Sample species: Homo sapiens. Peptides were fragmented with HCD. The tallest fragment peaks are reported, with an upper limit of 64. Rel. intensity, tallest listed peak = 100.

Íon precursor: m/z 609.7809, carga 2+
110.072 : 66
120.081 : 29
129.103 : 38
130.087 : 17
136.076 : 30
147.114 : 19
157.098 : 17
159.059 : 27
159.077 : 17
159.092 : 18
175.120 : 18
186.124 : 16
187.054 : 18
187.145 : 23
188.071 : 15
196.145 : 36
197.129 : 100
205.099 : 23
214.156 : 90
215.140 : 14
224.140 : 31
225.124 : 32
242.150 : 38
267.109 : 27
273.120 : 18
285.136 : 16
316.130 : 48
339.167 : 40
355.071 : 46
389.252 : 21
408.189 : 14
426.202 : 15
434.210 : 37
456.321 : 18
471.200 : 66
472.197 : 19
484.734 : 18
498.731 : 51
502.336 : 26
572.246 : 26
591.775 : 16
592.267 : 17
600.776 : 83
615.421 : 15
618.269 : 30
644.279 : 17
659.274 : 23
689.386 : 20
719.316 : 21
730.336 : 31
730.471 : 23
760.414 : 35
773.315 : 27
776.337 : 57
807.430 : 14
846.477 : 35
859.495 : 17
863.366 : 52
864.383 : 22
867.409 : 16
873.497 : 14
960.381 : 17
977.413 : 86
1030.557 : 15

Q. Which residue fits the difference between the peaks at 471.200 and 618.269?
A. With a residue mass of 147.068, phenylalanine (F) matches the gap of 147.069.

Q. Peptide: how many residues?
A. 10 residues.

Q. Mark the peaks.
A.
mz,ion
205.099,y1
471.200,y3
618.269,y4
719.316,y5
776.337,y6
863.366,y7
977.413,y8
242.150,b2
316.130,y2-H2O
960.381,y8-NH3
224.140,b2-H2O
225.124,b2-NH3
339.167,b3-NH3
426.202,b4-NH3
867.409,b8-H2O
434.210,b8-H2O++
498.731,b9-H2O++
214.156,a2
600.776,precursor-H2O++
159.077,internal-GT
267.109,internal-HE
285.136,internal-FH
110.072,Imm-H
120.081,Imm-F
159.092,Imm-W

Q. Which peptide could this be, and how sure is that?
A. QLNSGTFHEW [secure]

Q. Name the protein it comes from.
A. Serpin B11 (SERPINB11, Q96P15), residues 262 to 271.

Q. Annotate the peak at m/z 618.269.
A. Identity of m/z 618.269: y4 - the last 4 residues (FHEW), charge 1+.